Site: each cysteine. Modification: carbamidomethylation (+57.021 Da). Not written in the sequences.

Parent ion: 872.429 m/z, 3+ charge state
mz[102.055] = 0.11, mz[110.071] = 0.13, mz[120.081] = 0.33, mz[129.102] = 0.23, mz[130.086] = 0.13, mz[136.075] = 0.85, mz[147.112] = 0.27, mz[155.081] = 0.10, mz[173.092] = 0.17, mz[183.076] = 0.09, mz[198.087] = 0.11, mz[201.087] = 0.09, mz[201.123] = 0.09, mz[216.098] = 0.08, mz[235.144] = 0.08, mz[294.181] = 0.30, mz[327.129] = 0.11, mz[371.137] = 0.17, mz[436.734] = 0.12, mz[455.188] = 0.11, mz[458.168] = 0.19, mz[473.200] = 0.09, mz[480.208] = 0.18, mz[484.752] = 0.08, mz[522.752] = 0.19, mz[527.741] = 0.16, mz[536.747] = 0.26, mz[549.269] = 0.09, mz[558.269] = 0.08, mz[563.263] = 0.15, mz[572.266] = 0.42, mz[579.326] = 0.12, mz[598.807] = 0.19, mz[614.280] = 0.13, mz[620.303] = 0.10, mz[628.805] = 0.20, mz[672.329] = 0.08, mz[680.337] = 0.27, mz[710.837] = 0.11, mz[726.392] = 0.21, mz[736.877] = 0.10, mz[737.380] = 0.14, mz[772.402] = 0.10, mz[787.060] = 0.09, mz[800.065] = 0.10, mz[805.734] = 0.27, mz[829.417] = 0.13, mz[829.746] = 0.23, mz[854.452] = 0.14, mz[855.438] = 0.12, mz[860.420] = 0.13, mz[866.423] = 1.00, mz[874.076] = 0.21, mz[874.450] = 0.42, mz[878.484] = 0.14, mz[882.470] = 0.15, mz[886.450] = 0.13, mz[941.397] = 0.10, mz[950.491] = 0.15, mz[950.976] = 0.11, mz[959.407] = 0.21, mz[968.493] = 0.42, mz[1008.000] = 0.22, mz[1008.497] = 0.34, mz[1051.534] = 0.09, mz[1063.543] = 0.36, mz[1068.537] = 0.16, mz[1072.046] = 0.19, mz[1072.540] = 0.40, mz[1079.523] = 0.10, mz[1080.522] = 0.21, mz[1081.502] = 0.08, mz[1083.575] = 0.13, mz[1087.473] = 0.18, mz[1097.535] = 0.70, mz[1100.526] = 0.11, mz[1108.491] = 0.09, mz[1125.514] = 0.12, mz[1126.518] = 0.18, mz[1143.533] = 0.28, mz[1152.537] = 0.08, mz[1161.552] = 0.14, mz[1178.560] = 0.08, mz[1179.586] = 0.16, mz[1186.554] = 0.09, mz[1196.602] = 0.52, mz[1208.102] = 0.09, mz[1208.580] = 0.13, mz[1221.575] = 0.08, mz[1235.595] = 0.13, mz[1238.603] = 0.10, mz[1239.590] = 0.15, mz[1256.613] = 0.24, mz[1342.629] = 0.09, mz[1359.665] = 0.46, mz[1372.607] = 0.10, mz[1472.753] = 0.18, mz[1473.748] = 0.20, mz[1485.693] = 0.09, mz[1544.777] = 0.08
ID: EAGSQKDENLALYVENQFREFK (99%)
PTMs: none
Molecular formula: C115H175N31O39
From protein: Transferrin receptor protein 1 (TFRC, P02786)
Location: 156-177
Peak identities: {"102.055": "a1", "120.081": "imm(F)", "129.102": "y1-H2O", "130.086": "y1-NH3", "136.075": "imm(Y)", "147.112": "y1", "173.092": "a2", "183.076": "b2-H2O", "198.087": "internal SQ-H2O", "201.087": "b2", "216.098": "internal SQ", "294.181": "y2", "327.129": "b4-H2O", "455.188": "b5-H2O", "473.200": "b5", "480.208": "b9^2+", "484.752": "y7^2+", "527.741": "b10-H2O^2+", "536.747": "b10^2+", "549.269": "y8^2+", "563.263": "b11-H2O^2+", "572.266": "b11^2+", "579.326": "y4", "598.807": "y9^2+", "620.303": "b12-NH3^2+", "628.805": "b12^2+", "680.337": "y10^2+", "726.392": "y5", "736.877": "y11^2+", "737.380": "y11^2+ iso1", "772.402": "y12^2+", "805.734": "y20^3+", "829.417": "y21^3+", "829.746": "y21^3+ iso1", "854.452": "y6", "866.423": "precursor-H2O^3+", "941.397": "b9-H2O", "950.491": "y15^2+", "959.407": "b9", "968.493": "y7", "1008.000": "y16^2+", "1008.497": "y16^2+ iso1", "1063.543": "y17-NH3^2+", "1072.046": "y17^2+", "1072.540": "y17^2+ iso1", "1079.523": "y8-H2O", "1080.522": "y8-NH3", "1097.535": "y8", "1125.514": "b11-H2O", "1143.533": "b11", "1152.537": "b20-H2O^2+", "1161.552": "b20^2+", "1179.586": "y19^2+", "1196.602": "y9", "1208.102": "y20^2+", "1238.603": "b12-H2O", "1239.590": "b12-NH3", "1256.613": "b12", "1342.629": "y10-NH3", "1359.665": "y10", "1472.753": "y11", "1473.748": "y11 iso1"}

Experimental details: The sample is from Homo sapiens. Sample conditions: extract: whole proteome; method: triplex SILAC (light/medium/heavy), basic reversed-phase fractionation, Q Exactive; silac mix: light lenalidomide 1 uM, medium lenalidomide 10 uM, heavy DMSO; fraction: 08. Proteolysis was carried out with trypsin. Fragmentation was carried out by HCD.